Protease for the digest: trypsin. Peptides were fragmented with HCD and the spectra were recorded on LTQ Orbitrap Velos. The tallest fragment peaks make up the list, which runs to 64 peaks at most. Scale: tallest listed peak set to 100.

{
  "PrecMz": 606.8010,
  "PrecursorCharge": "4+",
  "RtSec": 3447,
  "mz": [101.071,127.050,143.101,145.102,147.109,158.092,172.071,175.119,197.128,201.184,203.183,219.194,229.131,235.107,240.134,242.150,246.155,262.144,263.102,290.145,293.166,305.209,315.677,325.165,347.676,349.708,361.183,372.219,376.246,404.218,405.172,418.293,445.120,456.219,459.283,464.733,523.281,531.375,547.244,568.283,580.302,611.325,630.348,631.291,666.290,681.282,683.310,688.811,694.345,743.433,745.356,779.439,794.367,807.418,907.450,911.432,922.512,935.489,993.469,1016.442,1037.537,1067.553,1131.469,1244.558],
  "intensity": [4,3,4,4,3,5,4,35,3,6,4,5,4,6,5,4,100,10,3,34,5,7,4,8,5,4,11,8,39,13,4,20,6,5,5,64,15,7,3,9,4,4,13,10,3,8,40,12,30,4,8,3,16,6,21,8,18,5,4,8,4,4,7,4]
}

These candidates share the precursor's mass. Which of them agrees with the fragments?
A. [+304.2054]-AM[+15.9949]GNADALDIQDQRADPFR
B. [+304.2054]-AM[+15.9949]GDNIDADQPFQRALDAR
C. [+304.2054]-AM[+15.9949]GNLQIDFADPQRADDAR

C, [+304.2054]-AM[+15.9949]GNLQIDFADPQRADDAR. Tally of matched b and y ions: 5 for A, 7 for B and 14 for C.

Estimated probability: 0.99
Peak labels:
imm Q 101.071
y1-NH3 158.092
internal-GN 172.071
y1 175.119
y2-NH3 229.131
internal-DF-CO 235.107
internal-LQ 242.150
y2 246.155
internal-DF 263.102
tag ion 305.209
y3 361.183
b1 376.246
y8-NH3++ 456.219
b2-CH4SO 459.283
y8++ 464.733
b2 523.281
y5 547.244
internal-PQRAD 568.283
b3 580.302
b4-CH4SO 630.348
y11++ 631.291
internal-PQRADD 683.310
y12++ 688.811
b4 694.345
b5-CH4SO 743.433
y13++ 745.356
a5 779.439
b5 807.418
y8-NH3 911.432
b6 935.489
y18-NH3++ 1016.442
y11-NH3 1244.558